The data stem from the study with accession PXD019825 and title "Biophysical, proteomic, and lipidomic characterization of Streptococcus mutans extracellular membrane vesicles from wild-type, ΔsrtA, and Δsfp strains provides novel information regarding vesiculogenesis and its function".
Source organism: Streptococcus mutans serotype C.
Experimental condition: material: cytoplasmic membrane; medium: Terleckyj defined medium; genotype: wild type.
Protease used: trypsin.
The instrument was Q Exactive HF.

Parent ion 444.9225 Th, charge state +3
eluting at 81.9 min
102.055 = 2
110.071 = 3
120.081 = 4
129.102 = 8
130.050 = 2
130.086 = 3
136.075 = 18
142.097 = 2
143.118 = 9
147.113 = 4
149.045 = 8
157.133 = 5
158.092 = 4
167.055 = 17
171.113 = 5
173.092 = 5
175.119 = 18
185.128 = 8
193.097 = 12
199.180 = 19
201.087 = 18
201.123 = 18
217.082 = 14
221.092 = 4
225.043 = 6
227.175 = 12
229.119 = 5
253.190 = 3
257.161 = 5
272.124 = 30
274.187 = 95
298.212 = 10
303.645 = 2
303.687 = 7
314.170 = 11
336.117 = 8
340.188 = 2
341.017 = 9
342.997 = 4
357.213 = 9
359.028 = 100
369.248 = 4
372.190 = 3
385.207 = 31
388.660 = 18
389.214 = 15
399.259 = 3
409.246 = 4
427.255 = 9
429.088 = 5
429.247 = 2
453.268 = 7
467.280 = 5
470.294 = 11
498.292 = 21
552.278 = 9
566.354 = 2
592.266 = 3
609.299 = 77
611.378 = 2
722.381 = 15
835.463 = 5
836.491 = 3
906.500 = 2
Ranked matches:
#1 IIAEALIGYDVR (prob. 0.99)
Modified residues: none; Formula: C61H101N15O18; Mass error: +0.6 ppm; Matched intensity: 65%; Cleavages seen: 10 of 11; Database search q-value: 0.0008; From protein: Enolase (eno, Q8DTS9); Measured neutral mass: 1331.746 Da
Peak labels:
102.055 = 2 <immonium E>
110.071 = 3 <n/a>
120.081 = 4 <n/a>
129.102 = 8 <n/a>
130.050 = 2 <n/a>
130.086 = 3 <n/a>
136.075 = 18 <immonium Y>
142.097 = 2 <n/a>
143.118 = 9 <int(IG-CO)>
147.113 = 4 <n/a>
149.045 = 8 <n/a>
157.133 = 5 <int(IA-CO)>
158.092 = 4 <y1-NH3>
167.055 = 17 <n/a>
171.113 = 5 <int(IG)>
173.092 = 5 <int(AE-CO)>
175.119 = 18 <y1>
185.128 = 8 <int(IA)>
193.097 = 12 <int(GY-CO)>
199.180 = 19 <a2>
201.087 = 18 <int(AE)>
201.123 = 18 <n/a>
217.082 = 14 <n/a>
221.092 = 4 <int(GY)>
225.043 = 6 <n/a>
227.175 = 12 <b2>
229.119 = 5 <n/a>
253.190 = 3 <n/a>
257.161 = 5 <y2-NH3>
272.124 = 30 <int(AEA)>
274.187 = 95 <y2>
298.212 = 10 <b3>
303.645 = 2 <n/a>
303.687 = 7 <n/a>
314.170 = 11 <int(IAE)>
336.117 = 8 <int(GYD)>
340.188 = 2 <n/a>
341.017 = 9 <n/a>
342.997 = 4 <n/a>
357.213 = 9 <n/a>
359.028 = 100 <n/a>
369.248 = 4 <n/a>
372.190 = 3 <y3-NH3>
385.207 = 31 <int(IAEA)>
388.660 = 18 <n/a>
389.214 = 15 <y3>
399.259 = 3 <a4>
409.246 = 4 <b4-H2O>
427.255 = 9 <b4>
429.088 = 5 <n/a>
429.247 = 2 <n/a>
453.268 = 7 <n/a>
467.280 = 5 <n/a>
470.294 = 11 <a5>
498.292 = 21 <b5>
552.278 = 9 <y4>
566.354 = 2 <n/a>
592.266 = 3 <y5-NH3>
609.299 = 77 <y5>
611.378 = 2 <b6>
722.381 = 15 <y6>
835.463 = 5 <y7>
836.491 = 3 <n/a>
906.500 = 2 <y8>